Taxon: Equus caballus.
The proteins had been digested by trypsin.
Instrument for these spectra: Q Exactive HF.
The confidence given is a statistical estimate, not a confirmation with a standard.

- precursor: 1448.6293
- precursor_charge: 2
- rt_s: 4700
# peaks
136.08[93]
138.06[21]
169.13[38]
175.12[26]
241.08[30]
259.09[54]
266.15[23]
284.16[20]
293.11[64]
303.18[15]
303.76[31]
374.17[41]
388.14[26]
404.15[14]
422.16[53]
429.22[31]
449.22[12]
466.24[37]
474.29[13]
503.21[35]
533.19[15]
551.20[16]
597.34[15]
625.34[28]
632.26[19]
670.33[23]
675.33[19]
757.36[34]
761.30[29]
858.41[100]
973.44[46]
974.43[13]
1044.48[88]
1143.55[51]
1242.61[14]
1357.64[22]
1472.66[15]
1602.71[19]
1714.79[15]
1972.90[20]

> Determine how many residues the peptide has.
Residue count: 25.

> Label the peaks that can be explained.
136.08  immonium Y
175.12  y1
241.08  internal EE-H2O
259.09  internal EE
293.11  internal YE
303.18  y2
374.17  b3
388.14  internal EEE
404.15  internal YEE-H2O
422.16  internal YEE
449.22  y3-NH3
466.24  y3
503.21  b4
551.20  internal YEEE
632.26  b5
670.33  y5
757.36  y6
761.30  b6
858.41  y7
973.44  y8
1044.48  y9
1143.55  y10
1242.61  y11
1357.64  y12
1472.66  y13
1714.79  y15
1972.90  y18

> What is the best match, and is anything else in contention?
1. [-17.0265]-QVYEEEYGSNLEDDVVADTSGFYQR (prob. 0.99)

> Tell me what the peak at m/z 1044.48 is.
For m/z 1044.48, the assignment is y9: the last 9 residues (ADTSGFYQR), charge 1+.